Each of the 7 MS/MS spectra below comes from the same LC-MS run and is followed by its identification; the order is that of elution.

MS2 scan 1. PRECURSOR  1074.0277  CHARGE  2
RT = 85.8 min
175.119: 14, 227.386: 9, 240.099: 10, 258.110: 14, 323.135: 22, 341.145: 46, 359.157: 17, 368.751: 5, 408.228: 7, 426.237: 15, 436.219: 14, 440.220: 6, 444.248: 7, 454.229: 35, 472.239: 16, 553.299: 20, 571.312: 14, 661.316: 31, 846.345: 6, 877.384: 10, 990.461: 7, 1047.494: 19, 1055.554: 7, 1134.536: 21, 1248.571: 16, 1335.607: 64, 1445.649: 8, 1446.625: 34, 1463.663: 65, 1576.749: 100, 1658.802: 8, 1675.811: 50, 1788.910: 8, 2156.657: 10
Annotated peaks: 175.119 = y1, 661.316 = y5, 877.384 = y7, 990.461 = y8, 1047.494 = y9, 1134.536 = y10, 1248.571 = y11, 1335.607 = y12, 1463.663 = y13, 1576.749 = y14, 1675.811 = y15, 1788.910 = y16, 258.110 = b2, 359.157 = b3, 472.239 = b4, 571.312 = b5, 1445.649 = y13-H2O, 1446.625 = y13-NH3, 1658.802 = y15-NH3, 240.099 = b2-H2O, 341.145 = b3-H2O, 454.229 = b4-H2O, 553.299 = b5-H2O, 444.248 = a4
ID: EQTIVIQSNSGLTDEEIDR, near certain, 99%
Chemical formula: C88H147N25O37
Mass error: +0.9 ppm
Explained intensity: 86%
Neutral mass: 2146.041 Da

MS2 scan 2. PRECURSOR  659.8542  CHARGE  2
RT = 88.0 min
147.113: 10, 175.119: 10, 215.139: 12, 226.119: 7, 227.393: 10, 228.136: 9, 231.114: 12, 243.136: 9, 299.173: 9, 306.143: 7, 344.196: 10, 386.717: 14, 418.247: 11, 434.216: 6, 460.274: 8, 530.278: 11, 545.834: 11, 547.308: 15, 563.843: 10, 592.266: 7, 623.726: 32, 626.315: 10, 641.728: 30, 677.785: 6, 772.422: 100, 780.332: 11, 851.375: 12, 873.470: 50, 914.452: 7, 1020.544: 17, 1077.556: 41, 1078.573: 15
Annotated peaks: 147.113 = y1, 460.274 = y4, 547.308 = y5, 772.422 = y7, 386.717 = y7(2+), 873.470 = y8, 1020.544 = y9, 1077.556 = y10, 299.173 = b4, 530.278 = y5-NH3, 215.139 = int(LE-CO), 226.119 = int(PQ), 228.136 = int(GLG), 243.136 = int(LE), 626.315 = int(PQSALE)
ID: AGLGFTPQSALEK, near certain, 99%
Chemical formula: C59H95N15O19
Mass error: +0.7 ppm
Explained intensity: 61%
Neutral mass: 1317.694 Da

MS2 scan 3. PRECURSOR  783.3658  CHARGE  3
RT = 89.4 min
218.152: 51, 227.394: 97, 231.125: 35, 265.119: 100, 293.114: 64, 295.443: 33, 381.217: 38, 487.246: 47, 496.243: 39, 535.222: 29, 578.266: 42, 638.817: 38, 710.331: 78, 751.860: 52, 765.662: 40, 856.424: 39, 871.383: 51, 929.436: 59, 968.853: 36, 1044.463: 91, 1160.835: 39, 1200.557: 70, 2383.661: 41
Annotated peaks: 218.152 = y2, 381.217 = y3, 496.243 = y4, 929.436 = y8, 1044.463 = y9, 1200.557 = y11, 293.114 = b2, 710.331 = b12(2+), 265.119 = a2
ID: YEDTNKHLFGVDFTNADYAK, very likely, 90%
Chemical formula: C106H150N26O35
Mass error: -0.1 ppm
Explained intensity: 49%
Neutral mass: 2347.076 Da

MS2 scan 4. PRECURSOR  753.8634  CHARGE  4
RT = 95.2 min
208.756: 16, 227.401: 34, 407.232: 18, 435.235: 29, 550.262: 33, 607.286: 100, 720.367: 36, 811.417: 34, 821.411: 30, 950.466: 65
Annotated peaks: 435.235 = y3, 550.262 = y4, 607.286 = y5, 720.367 = y6, 821.411 = y7, 950.466 = y8, 811.417 = b14(2+)
ID: YATVKPIRDEDGYIYDYETIGDYPR, very likely, 90%
Chemical formula: C137H198N32O45
Mass error: +1.9 ppm
Explained intensity: 83%
Neutral mass: 3011.424 Da

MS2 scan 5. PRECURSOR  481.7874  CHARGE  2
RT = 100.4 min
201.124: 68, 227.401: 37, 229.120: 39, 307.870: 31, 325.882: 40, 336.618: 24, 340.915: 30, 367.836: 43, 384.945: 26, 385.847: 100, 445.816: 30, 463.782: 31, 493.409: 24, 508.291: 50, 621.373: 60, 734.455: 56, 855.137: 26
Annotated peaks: 508.291 = y4, 621.373 = y5, 734.455 = y6, 229.120 = b2, 201.124 = a2
ID: DIIIGIYR, very likely, 90%
Chemical formula: C45H75N11O12
Mass error: +0.6 ppm
Explained intensity: 38%
Neutral mass: 961.560 Da

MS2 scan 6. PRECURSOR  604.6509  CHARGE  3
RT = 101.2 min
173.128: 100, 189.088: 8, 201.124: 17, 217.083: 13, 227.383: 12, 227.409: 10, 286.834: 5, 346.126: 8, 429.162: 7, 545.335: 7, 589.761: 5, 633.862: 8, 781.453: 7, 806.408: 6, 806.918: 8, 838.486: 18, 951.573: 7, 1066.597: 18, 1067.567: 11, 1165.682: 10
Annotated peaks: 545.335 = y5, 781.453 = y7, 838.486 = y8, 951.573 = y9, 1066.597 = y10, 1165.682 = y11, 633.862 = y12(2+), 201.124 = b2, 173.128 = a2, 189.088 = int(SE-CO), 217.083 = int(SE), 346.126 = int(SEE)
ID: TVSEETVDLGHVVDAIK, very likely, 90%
Chemical formula: C78H130N20O29
Mass error: -0.2 ppm
Explained intensity: 77%
Neutral mass: 1810.931 Da

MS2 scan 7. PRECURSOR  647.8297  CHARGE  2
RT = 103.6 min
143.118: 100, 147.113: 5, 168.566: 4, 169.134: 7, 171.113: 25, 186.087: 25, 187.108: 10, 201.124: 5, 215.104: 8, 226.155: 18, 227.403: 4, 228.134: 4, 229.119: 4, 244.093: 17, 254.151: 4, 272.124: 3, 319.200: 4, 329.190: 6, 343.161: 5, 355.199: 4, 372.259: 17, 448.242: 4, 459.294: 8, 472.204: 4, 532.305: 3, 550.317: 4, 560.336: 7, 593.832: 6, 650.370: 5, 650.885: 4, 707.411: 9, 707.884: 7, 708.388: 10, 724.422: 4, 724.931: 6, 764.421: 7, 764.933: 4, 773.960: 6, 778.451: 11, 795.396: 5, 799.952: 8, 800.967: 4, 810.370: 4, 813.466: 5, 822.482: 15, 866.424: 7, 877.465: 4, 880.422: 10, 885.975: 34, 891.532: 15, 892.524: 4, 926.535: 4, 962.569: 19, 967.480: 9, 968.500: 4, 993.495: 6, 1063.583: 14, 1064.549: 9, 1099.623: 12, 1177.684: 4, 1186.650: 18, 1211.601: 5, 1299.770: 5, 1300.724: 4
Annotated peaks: 147.113 = y1, 319.200 = y3, 448.242 = y4, 795.396 = y7, 866.424 = y8, 967.480 = y9, 215.104 = b2, 201.124 = y2-NH3, 187.108 = a2
ID: DVLTAAFEETAK, very likely, 90%
Chemical formula: C57H91N13O21
Mass error: -0.3 ppm
Explained intensity: 9%
Neutral mass: 1293.645 Da
Apparently also in the isolation window: AVGDALDLSHALAFTSPKK/3 at m/z 647.69, with 171.113 = b2, 228.134 = b3, 343.161 = b4, 459.294 = y4, 707.411 = y6, 778.451 = y7, 891.532 = y8, 962.569 = y9

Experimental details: The sample originates from Streptococcus pneumoniae D39. The sample: strain: D39; material: cell lysate; medium: C+Y medium; time: exponential phase (OD600 0.2); extract: GFP-Trap pull-down. The peptides come from proteins digested with trypsin. The measurements were made on Orbitrap Exploris 480.